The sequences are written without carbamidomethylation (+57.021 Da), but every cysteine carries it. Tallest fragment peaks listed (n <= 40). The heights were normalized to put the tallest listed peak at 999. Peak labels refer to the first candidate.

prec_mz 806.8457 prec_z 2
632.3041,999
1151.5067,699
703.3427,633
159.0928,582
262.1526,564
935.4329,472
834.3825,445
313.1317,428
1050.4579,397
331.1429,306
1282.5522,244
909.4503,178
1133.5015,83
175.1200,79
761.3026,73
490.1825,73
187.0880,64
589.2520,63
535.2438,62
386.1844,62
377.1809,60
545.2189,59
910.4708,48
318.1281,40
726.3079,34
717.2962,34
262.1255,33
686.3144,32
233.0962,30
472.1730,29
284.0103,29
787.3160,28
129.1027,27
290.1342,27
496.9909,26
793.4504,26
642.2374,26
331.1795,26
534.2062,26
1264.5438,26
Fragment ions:
175.1200 y1 +R
262.1526 y2 +S
377.1809 y3 +D
632.3041 y6 +PSA
703.3427 y7 +A
834.3825 y8 +M
935.4329 y9 +T
1050.4579 y10 +D
1151.5067 y11 +T
1282.5522 y12 +M
331.1429 b3 +GSW
686.3144 y7-NH3
1133.5015 y11-H2O
1264.5438 y12-H2O
726.3079 y13-NH3(2+)
313.1317 b3-H2O
545.2189 b5-H2O
761.3026 b7-H2O
233.0962 MT internal
290.1342 WM-CO internal
318.1281 WM internal
534.2062 WMTD internal
159.0928 immonium W
Peptide call: GSWMTDTMAPSADSR
Reliability: 0.99
Modifications: none
Formula: C65H101N19O25S2
Precursor error: +6.9 ppm
Share of listed intensity explained: 88%
Source protein: Noelin-2 (OLFM2, O95897)
Protein's organism: Homo sapiens
Observed mass: 1611.677 Da

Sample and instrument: The biological source of the sample is Homo sapiens. The peptide ions were fragmented by HCD.